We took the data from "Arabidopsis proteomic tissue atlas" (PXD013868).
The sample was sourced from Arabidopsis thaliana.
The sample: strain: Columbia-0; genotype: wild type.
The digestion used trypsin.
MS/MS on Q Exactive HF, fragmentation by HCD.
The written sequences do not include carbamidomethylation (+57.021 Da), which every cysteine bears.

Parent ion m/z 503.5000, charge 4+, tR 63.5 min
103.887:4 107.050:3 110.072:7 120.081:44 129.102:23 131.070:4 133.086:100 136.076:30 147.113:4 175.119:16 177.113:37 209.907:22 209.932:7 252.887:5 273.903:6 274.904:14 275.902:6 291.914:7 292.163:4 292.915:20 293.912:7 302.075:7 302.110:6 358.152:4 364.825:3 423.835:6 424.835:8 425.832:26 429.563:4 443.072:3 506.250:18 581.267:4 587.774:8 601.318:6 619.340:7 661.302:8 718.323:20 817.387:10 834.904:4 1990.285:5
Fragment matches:
* 175.119 = y1
* 581.267 = y4
* 718.323 = y5
* 817.387 = y6
* 506.250 = y8^2+
* 587.774 = y9^2+
* 661.302 = y10^2+
* 292.163 = b2
* 619.340 = b5
* 358.152 = YGH internal
* 110.072 = imm(H)
* 120.081 = imm(F)
* 136.076 = imm(Y)
Proposed sequence: YKVDIAFYGHVHNYER [weak, 60%]; or YKVDLAFYGHVHNYER [very weak, 35%]
The I/L forms fit the peaks equally well.